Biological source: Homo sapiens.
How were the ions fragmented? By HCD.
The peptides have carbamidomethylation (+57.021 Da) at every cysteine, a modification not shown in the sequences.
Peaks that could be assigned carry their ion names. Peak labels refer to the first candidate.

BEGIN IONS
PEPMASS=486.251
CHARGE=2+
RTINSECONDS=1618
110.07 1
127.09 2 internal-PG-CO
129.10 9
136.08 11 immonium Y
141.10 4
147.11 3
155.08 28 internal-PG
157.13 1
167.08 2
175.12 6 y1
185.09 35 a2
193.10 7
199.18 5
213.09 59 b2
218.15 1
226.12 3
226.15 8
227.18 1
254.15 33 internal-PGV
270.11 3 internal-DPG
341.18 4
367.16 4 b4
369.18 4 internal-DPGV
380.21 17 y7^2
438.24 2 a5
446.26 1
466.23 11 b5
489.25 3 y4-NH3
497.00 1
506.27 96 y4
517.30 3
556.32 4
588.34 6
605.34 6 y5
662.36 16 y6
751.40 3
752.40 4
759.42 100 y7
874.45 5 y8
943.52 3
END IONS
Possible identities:
1. PDPGVPAYR [99%]
Modifications: none | Elemental formula: C44H66N12O13 | Calculated monoisotopic mass: 970.4872 Da | Explained intensity: 85% | Bond coverage: 6 of 8 | Source protein: Thrombospondin-2 (THBS2, P35442) | Position in protein: 48-56 | Taxon: Homo sapiens | Neutral mass: 970.487 Da